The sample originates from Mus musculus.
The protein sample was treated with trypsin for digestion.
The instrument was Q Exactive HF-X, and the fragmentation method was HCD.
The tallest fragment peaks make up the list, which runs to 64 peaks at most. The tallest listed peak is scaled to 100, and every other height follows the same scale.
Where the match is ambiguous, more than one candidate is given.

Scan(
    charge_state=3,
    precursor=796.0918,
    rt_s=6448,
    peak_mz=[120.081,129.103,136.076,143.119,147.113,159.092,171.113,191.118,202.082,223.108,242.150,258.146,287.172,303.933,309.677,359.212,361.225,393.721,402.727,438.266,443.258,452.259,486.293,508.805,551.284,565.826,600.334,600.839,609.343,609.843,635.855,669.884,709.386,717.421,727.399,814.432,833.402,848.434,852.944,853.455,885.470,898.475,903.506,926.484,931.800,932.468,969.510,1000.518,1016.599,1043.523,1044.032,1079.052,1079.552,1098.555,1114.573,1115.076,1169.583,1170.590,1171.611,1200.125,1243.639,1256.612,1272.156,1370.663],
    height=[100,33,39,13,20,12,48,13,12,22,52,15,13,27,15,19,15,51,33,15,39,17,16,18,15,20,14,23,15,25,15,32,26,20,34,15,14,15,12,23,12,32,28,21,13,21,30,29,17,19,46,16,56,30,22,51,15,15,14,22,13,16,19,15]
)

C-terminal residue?
That is lysine (K).

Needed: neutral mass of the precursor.
2385.254 Da; that is (m/z − 1.00728) times 3.

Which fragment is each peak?
147.11 [y1]; 551.28 [y5]; 898.48 [y8]; 969.51 [y9]; 1098.56 [y10]; 1169.58 [y11]; 1256.61 [y12]; 1370.66 [y13]; 309.68 [b6++]; 717.42 [b7]; 359.21 [b7++]; 402.73 [b8++]; 903.51 [b9]; 452.26 [b9++]; 1016.60 [b10]; 508.81 [b10++]; 565.83 [b11++]; 609.34 [b12++]; 709.39 [b14++]; 129.10 [y1-H2O]; 600.33 [b6-H2O]; 393.72 [b8-H2O++]; 443.26 [b9-H2O++]; 635.86 [b13-H2O++]; 852.94 [b17-H2O++]; 202.08 [internal NS]; 120.08 [F immonium]; 1170.59 [y11 13C]

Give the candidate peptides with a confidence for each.
1. RPGGHLVSVLNSAEASFLSSMVK 99%

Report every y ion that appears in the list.
y1, y5, y8, y9, y10, y11, y12 and y13.

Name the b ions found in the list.
b6, b7, b8, b9, b10, b11, b12 and b14.

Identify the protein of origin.
Regenerating islet-derived protein 3-beta (Reg3b, P35230), residues 71 to 93.

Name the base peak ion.
The ion observed at m/z 120.081 is F immonium. It represents the immonium ion of phenylalanine.